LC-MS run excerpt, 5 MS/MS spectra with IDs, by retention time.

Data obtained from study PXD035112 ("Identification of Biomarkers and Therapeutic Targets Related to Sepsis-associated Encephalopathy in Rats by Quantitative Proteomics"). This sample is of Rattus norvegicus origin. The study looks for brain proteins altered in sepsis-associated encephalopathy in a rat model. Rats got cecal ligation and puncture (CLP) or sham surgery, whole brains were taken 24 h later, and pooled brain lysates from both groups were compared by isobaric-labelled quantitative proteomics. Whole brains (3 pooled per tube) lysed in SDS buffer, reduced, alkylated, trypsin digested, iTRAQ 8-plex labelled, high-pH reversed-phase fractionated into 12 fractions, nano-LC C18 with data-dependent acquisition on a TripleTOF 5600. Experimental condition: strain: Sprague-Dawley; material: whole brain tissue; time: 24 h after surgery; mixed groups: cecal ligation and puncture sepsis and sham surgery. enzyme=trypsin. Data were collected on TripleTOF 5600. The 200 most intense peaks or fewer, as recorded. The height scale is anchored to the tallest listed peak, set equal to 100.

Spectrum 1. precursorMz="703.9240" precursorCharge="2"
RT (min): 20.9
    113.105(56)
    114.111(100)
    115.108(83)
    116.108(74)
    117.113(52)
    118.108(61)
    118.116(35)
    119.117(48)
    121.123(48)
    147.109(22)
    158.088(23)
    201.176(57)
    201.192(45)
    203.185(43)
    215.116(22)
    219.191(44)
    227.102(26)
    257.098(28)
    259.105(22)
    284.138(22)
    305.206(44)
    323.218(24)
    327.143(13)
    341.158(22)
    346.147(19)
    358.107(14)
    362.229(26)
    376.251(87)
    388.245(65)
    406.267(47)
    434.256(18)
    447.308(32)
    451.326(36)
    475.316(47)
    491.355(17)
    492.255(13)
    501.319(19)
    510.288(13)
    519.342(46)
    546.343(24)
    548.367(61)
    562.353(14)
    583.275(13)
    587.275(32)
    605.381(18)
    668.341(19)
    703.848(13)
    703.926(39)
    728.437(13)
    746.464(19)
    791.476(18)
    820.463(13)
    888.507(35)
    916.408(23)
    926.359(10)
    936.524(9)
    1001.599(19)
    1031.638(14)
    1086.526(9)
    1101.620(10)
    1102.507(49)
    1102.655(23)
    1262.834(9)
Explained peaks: 451.326 y1 +K(+304.21), 548.367 y2 +P, 605.381 y3 +G, 791.476 y4 +W, 888.507 y5 +P, 1001.599 y6 +L, 406.267 b1 +(+304.21)-T, 519.342 b2 +L, 491.355 a2, 703.926 p++, 341.158 int PWG, 113.105 tag reporter, 114.111 tag reporter, 115.108 tag reporter, 116.108 tag reporter, 117.113 tag reporter, 118.108 tag reporter, 118.116 tag reporter, 119.117 tag reporter, 121.123 tag reporter
Candidate peptides:
#1 (+304.21)-TLPWGPK(+304.21) 99%

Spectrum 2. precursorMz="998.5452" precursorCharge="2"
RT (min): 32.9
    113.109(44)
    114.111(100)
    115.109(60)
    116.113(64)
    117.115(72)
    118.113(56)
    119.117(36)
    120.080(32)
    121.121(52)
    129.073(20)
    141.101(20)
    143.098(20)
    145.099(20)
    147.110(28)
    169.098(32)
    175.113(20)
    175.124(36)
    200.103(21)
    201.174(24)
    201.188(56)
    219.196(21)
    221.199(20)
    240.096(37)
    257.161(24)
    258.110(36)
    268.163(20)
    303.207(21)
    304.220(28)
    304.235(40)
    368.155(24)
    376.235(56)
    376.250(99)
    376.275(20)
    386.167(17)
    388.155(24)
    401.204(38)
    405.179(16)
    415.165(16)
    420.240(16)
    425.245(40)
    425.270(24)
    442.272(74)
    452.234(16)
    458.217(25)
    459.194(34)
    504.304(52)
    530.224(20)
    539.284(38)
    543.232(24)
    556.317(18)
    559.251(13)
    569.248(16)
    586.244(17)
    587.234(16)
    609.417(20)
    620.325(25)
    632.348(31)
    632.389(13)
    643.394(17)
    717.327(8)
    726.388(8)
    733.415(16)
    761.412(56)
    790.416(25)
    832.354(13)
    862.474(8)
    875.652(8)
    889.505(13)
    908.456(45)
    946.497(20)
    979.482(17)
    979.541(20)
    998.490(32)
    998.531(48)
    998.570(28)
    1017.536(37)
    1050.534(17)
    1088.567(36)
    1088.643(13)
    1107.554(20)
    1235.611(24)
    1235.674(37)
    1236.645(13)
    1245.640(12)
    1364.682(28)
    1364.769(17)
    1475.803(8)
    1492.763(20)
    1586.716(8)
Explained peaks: 442.272 y4, 556.317 y5 +N, 790.416 y7 +FS, 889.505 y8 +V, 946.497 y9 +G, 1017.536 y10 +A, 1088.567 y11 +A, 1235.674 y12 +F, 1364.682 y13 +E, 1492.763 y14 +Q, 376.250 b1 +(+304.21)-A, 504.304 b2 +Q, 761.412 b4 +QE, 908.456 b5 +F, 1050.534 b7 +AA, 1107.554 b8 +G, 257.161 y2-NH3, 425.245 y4-NH3, 539.284 y5-NH3, 200.103 int AAG, 268.163 int PAV, 368.155 int QQE-H2O, 386.167 int QQE, 113.109 tag reporter, 114.111 tag reporter, 115.109 tag reporter, 116.113 tag reporter, 117.115 tag reporter, 118.113 tag reporter, 119.117 tag reporter, 121.121 tag reporter
Candidate peptides:
#1 (+304.21)-AQQEFAAGVFSNPAVR 99%

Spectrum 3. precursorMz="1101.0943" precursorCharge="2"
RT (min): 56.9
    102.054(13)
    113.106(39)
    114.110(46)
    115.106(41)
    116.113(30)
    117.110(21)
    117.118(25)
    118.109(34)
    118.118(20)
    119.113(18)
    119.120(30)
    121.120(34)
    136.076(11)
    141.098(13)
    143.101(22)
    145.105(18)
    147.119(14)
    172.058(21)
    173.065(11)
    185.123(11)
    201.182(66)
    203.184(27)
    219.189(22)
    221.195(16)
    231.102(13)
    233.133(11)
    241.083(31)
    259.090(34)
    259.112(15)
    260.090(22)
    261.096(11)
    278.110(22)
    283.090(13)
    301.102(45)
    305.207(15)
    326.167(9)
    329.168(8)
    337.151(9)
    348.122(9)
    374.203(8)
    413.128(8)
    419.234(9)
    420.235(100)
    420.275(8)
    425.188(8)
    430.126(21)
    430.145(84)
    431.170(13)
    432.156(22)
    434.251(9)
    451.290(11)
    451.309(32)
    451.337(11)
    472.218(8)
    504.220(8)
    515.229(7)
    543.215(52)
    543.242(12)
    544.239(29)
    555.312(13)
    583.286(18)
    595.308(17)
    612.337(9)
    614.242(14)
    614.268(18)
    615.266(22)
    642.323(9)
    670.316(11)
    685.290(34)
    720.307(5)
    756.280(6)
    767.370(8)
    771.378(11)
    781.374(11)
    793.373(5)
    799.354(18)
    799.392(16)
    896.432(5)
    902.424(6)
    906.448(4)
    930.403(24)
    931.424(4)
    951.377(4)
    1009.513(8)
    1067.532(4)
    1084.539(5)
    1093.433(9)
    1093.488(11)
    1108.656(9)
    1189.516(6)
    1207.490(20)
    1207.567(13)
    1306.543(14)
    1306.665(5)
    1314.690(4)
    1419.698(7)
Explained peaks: 451.309 y1 +K(+304.21), 1108.656 y7, 420.235 b1 +(+304.21)-D, 583.286 b2 +Y, 670.316 b3 +S, 799.392 b4 +E, 930.403 b5 +M, 1093.488 b6 +Y, 1207.490 b7 +N, 1419.698 b9 +VI, 781.374 b4-H2O, 1189.516 b7-H2O, 555.312 a2, 642.323 a3, 771.378 a4, 102.054 Imm-E, 136.076 Imm-Y, 305.207 intact tag, 113.106 tag reporter, 114.110 tag reporter, 115.106 tag reporter, 116.113 tag reporter, 117.110 tag reporter, 117.118 tag reporter, 118.109 tag reporter, 118.118 tag reporter, 119.113 tag reporter, 119.120 tag reporter, 121.120 tag reporter
Candidate peptides:
#1 (+304.21)-DYSEMYNVIMTVK(+304.21) 99%

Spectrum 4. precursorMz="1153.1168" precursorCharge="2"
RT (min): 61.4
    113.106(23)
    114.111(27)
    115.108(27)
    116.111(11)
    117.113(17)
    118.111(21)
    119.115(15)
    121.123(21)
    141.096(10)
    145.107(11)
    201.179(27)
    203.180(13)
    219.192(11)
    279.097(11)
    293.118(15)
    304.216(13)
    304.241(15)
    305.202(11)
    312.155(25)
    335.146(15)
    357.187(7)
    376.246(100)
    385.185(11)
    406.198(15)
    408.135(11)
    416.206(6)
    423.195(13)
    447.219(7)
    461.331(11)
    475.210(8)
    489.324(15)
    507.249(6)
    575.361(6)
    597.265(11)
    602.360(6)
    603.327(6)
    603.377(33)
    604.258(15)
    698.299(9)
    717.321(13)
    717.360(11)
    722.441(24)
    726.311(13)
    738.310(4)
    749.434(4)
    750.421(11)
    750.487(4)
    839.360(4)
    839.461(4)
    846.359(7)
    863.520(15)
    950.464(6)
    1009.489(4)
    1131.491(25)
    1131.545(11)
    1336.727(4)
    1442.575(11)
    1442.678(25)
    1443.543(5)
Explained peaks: 335.146 y2 +C(+57.02)R, 597.265 y4 +YV, 726.311 y5 +E, 1131.491 y8 +YEI, 1442.678 y11 +PVD, 376.246 b1 +(+304.21)-A, 489.324 b2 +I, 603.377 b3 +N, 863.520 b5 +FL, 416.206 y3-H2O, 461.331 a2, 312.155 int PVD, 408.135 int DYE, 475.210 int PVDY, 604.258 int PVDYE, 113.106 tag reporter, 114.111 tag reporter, 115.108 tag reporter, 116.111 tag reporter, 117.113 tag reporter, 118.111 tag reporter, 119.115 tag reporter
Candidate peptides:
#1 (+304.21)-AINFLPVDYEIEYVC(+57.02)R 90%

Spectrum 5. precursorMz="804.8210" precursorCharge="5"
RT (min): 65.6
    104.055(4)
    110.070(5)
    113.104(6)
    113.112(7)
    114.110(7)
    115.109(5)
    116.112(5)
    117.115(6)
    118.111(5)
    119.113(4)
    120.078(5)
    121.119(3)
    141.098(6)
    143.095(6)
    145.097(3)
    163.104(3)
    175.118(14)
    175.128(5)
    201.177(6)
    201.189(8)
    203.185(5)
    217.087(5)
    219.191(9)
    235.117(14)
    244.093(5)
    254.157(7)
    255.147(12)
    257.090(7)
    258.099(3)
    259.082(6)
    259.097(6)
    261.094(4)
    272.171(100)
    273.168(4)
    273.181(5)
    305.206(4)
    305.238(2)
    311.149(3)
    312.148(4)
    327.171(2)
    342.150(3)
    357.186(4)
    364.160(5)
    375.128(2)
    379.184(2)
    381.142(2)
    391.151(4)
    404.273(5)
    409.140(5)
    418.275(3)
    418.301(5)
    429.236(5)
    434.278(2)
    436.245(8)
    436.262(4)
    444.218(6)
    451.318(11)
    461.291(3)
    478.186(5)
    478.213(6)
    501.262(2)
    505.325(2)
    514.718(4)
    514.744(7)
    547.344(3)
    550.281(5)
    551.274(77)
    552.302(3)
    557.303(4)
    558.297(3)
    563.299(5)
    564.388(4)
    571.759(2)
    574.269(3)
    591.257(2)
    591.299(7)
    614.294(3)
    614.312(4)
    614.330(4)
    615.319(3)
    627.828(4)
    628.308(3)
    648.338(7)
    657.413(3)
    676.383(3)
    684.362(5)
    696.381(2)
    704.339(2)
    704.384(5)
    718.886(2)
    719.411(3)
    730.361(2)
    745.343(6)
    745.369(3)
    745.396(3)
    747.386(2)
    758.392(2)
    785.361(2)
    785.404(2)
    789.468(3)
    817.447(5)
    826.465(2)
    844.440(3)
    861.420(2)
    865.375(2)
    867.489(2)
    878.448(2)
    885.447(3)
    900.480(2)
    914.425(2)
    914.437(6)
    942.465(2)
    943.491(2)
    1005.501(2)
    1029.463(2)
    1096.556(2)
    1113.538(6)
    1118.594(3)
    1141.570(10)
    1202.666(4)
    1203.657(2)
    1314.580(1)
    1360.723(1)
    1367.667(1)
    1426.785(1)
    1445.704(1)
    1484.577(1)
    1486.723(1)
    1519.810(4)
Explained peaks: 175.118 y1 +R, 272.171 y2 +P, 444.218 y4 +GD, 557.303 y5 +L, 614.330 y6 +G, 745.369 y7 +M, 844.440 y8 +V, 436.245 b1 +(+304.21)-M, 551.274 b2 +D, 648.338 b3 +P, 785.404 b4 +H, 914.437 b5 +E, 514.744 b6++ +N, 1141.570 b7 +I, 627.828 b8++ +L, 684.362 b9++ +L, 255.147 y2-NH3, 1113.538 y11-H2O, 718.886 b10-H2O++, 235.117 int PH, 244.093 int EN, 364.160 int PHE, 104.055 Imm-M, 110.070 Imm-H, 113.104 tag reporter, 113.112 tag reporter, 114.110 tag reporter, 115.109 tag reporter, 116.112 tag reporter, 117.115 tag reporter, 118.111 tag reporter, 119.113 tag reporter, 121.119 tag reporter
Candidate peptides:
#1 (+304.21)-MDPHENILLSTLEIK(+304.21)NEMATSEAVMGLGDPR 99%